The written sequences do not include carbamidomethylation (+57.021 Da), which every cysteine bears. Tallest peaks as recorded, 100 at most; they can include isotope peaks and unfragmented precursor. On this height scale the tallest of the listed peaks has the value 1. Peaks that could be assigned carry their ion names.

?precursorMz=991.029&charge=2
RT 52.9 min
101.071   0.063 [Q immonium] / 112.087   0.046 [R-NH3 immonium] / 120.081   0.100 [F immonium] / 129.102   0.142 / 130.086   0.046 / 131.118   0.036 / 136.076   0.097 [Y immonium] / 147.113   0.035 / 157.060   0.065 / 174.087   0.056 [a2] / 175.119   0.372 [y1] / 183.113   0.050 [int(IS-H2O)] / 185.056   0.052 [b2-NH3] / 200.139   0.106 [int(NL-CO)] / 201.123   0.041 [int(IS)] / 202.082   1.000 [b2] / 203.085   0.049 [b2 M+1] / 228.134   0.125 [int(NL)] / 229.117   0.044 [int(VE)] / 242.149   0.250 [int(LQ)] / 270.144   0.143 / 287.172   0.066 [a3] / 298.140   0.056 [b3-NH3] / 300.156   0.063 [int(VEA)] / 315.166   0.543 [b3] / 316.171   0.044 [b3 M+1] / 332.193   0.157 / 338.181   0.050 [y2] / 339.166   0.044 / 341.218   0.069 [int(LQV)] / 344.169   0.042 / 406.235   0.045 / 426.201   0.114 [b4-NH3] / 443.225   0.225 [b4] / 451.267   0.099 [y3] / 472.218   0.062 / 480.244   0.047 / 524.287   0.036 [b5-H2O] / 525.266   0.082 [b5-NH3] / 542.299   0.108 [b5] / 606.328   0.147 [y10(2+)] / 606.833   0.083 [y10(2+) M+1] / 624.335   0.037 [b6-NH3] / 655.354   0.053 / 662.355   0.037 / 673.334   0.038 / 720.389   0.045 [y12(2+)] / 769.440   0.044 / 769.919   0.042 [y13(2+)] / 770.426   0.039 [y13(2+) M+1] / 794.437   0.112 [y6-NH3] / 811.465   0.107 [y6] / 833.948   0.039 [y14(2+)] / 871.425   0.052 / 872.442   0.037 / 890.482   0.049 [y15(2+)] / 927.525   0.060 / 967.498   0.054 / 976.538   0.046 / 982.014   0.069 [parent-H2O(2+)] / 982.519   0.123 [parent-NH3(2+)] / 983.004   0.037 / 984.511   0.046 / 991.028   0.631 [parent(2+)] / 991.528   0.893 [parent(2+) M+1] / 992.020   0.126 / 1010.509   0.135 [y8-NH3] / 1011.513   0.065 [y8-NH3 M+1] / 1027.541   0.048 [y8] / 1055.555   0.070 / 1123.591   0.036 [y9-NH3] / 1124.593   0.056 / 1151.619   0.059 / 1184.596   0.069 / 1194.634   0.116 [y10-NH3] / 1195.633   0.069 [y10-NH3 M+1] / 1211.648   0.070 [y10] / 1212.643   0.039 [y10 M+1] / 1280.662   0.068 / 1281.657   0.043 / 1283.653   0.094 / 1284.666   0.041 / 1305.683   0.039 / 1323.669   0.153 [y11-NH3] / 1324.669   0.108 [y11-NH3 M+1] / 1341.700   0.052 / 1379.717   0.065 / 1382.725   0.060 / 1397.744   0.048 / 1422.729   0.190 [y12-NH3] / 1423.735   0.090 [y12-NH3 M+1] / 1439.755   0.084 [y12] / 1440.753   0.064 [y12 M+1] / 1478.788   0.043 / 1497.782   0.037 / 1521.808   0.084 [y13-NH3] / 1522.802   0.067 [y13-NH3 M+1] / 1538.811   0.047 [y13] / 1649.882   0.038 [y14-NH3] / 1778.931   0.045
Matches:
  SNLQVVEAISEGFRLYR	0.99
Bond coverage: 10 of 16; Precursor neutral mass: 1980.043 Da; Order not fixed by the main ion series: S1-N2, V6-E7, A8-I9, S10-E11, G12-R14

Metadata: Sample conditions: run type: standard. Fragmentation mode: HCD. Material: synthetic peptides.